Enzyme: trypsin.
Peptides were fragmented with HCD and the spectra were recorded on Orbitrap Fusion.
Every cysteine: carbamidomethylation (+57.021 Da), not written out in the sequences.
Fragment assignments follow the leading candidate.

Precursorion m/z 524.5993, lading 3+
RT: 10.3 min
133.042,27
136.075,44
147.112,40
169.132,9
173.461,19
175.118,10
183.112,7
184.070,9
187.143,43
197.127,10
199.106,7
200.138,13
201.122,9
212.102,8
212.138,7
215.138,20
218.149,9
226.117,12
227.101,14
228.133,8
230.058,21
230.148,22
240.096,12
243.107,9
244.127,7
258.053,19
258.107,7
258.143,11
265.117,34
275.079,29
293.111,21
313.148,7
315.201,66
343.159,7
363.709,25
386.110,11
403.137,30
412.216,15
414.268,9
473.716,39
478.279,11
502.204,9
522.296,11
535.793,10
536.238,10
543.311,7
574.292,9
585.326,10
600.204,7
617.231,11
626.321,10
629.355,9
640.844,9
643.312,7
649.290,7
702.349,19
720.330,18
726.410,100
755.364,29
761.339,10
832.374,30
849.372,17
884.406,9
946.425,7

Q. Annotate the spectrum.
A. 133.042 [a1]; 147.112 [y1]; 169.132 [int VP-28]; 197.127 [int VP]; 200.138 [y2-18]; 201.122 [y2-17]; 212.138 [int TK-18]; 218.149 [y2]; 228.133 [int QV]; 230.148 [int TK]; 243.107 [int NQ]; 258.053 [b2-17]; 275.079 [b2]; 313.148 [int PSQ]; 315.201 [y3]; 343.159 [int QVD]; 363.709 [y7^2+]; 386.110 [b3-17]; 403.137 [b3]; 412.216 [int PSQV]; 414.268 [y4]; 478.279 [y9^2+]; 502.204 [b4]; 535.793 [y10^2+]; 585.326 [y11^2+]; 600.204 [b5-17]; 617.231 [b5]; 629.355 [y6]; 640.844 [y12-17^2+]; 726.410 [y7]

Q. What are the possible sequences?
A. CNQVDTKPSQVPAK (99%)

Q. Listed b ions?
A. b2, b3, b4 and b5.

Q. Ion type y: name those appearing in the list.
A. y1, y2, y3, y4, y6, y7, y9, y10 and y11.